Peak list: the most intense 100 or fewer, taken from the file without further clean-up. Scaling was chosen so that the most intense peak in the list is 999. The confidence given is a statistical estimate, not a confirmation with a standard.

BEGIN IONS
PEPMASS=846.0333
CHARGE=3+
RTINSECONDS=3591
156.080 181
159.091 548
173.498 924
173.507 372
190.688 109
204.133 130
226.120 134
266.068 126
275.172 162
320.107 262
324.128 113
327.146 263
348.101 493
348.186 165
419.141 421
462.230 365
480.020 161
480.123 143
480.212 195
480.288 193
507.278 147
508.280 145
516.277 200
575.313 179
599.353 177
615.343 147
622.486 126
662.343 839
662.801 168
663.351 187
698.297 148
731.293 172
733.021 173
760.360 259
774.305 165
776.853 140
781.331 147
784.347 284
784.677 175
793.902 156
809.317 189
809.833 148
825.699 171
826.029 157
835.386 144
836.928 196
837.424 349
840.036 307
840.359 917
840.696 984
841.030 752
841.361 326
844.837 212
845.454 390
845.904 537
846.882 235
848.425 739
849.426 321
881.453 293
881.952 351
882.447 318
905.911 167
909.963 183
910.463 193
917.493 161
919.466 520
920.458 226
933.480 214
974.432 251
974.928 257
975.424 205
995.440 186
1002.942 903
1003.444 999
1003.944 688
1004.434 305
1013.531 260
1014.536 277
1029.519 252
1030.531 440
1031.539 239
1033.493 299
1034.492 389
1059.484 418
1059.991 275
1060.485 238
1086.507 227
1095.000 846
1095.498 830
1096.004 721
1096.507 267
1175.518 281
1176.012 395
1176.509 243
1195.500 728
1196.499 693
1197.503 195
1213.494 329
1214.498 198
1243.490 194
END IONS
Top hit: WC(cm)AIGHEETQKC(cm)DAWSINSGGK
Confidence in the match: high, 99%
Precursor mass error: -0.6 ppm; Explained intensity: 61%; Bonds covered: 17 of 21; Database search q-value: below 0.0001; Precursor neutral mass: 2535.078 Da; Order not shown by the fragments: T9-Q10, S19-G20, G21-K22
Fragment annotation: y2 = 204.133 | y4 = 348.186 | y5 = 462.230 | y6 = 575.313 | y7 = 662.343 | y8 = 848.425 | y9 = 919.466 | y10 = 1034.492 | y11 = 1195.500 | y14^2 = 776.853 | y16^2 = 905.911 | y17^2 = 974.432 | y18^2 = 1002.942 | y19^2 = 1059.484 | y20^2 = 1095.000 | y21^2 = 1175.518 | b2 = 348.101 | b3 = 419.141 | b10 = 1213.494 | b13^2 = 809.317 | y20-NH3^2 = 1086.507 | a2 = 320.107 | parent-H2O^3 = 840.036 | parent-NH3^3 = 840.359 | int(GHE) = 324.128 | immonium W = 159.091 | y7 isotope = 663.351 | parent-NH3^3 isotope = 840.696 | parent-NH3^3 2nd isotope = 841.030 | parent-NH3^3 3rd isotope = 841.361 | y8 isotope = 849.426 | y17^2 isotope = 974.928 | y17^2 2nd isotope = 975.424 | y18^2 isotope = 1003.444 | y18^2 2nd isotope = 1003.944 | y19^2 isotope = 1059.991 | y19^2 2nd isotope = 1060.485 | y20^2 isotope = 1095.498 | y20^2 2nd isotope = 1096.004 | y20^2 3rd isotope = 1096.507 | y21^2 isotope = 1176.012 | y21^2 2nd isotope = 1176.509 | y11 isotope = 1196.499 | y11 2nd isotope = 1197.503 | b10 isotope = 1214.498

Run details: Species of origin: Sus scrofa. Sample conditions: material: vocal fold; treatment: native (not decellularized). Protease for the digest: trypsin. Mass spectrometer: Orbitrap Fusion.